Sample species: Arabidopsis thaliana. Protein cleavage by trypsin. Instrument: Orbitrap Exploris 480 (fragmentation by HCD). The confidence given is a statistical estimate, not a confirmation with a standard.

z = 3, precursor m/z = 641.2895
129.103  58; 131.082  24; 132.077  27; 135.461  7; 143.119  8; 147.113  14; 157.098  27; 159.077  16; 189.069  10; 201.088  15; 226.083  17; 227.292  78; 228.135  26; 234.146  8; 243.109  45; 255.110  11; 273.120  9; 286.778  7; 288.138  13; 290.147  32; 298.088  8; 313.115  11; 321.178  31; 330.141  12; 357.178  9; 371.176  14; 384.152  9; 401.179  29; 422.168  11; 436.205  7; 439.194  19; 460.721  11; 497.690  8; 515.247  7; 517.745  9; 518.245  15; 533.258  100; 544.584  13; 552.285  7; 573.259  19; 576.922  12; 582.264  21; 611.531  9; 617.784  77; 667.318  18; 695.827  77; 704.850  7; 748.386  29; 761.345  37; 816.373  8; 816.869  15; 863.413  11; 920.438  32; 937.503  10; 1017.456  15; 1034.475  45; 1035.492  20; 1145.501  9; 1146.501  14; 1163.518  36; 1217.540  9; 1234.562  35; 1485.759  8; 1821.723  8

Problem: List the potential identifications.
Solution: ASNQMGVAENGDSKPDSSK (very high)

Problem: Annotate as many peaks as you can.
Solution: y5 = 533.258, y14²⁺ = 695.827, y12²⁺ = 617.784, y1-H2O = 129.103, int NQ = 243.109, y10 = 1034.475, y15²⁺ = 761.345, y11 = 1163.518, y12 = 1234.562, y9 = 920.438, y3 = 321.178, y7 = 748.386, b4 = 401.179, int GV = 157.098, int GVA = 228.135, a2 = 131.082, y11²⁺ = 582.264, y11-H2O²⁺ = 573.259, y13²⁺ = 667.318, b2 = 159.077, int AE = 201.088, y10-NH3 = 1017.456, y16-NH3²⁺ = 816.869, y1 = 147.113, y11-NH3 = 1146.501, int MGV = 288.138, int SNQ = 330.141, y9²⁺ = 460.721, y8 = 863.413, b3-H2O = 255.110, int MG = 189.069, b3 = 273.120, int GVAE = 357.178, y11-H2O = 1145.501, y10²⁺ = 517.745, b4-NH3 = 384.152, y12-NH3 = 1217.540, y2 = 234.146, y16-H2O²⁺ = 816.373, y4 = 436.205, y5-H2O = 515.247